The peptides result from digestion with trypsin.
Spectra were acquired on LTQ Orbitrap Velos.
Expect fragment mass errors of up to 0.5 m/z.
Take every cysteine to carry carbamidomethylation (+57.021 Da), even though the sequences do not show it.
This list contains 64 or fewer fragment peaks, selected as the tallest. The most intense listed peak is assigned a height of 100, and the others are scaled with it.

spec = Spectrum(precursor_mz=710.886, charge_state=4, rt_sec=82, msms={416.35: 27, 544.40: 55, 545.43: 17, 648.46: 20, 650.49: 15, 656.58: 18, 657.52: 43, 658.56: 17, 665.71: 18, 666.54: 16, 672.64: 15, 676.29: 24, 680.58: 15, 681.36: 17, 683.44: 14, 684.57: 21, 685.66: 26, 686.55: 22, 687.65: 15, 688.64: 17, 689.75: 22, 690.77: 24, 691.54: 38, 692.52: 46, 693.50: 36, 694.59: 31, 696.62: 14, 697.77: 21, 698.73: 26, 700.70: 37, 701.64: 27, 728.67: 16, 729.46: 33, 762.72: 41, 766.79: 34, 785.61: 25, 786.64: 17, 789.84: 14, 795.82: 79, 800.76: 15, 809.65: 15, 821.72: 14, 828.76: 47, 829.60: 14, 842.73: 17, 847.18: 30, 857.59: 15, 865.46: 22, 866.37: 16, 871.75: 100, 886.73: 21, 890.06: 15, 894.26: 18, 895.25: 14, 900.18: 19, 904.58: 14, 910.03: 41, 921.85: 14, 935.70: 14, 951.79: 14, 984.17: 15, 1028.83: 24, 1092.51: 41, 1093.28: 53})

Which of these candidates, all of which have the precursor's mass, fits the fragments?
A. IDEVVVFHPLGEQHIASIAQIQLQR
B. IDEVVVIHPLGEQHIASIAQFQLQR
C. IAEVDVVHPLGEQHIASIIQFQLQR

Option A.

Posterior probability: 0.99
Annotation: 416.35 -> y3, 544.40 -> y4, 545.43 -> y4 isotope, 657.52 -> y5, 658.56 -> y5 isotope, 689.75 -> y12^2, 762.72 -> y20^3, 766.79 -> b21^3, 785.61 -> y6, 795.82 -> y21^3, 828.76 -> y22^3, 857.59 -> b15^2, 871.75 -> y23^3, 910.03 -> y24^3, 951.79 -> y17^2, 1028.83 -> b19^2, 1092.51 -> b20^2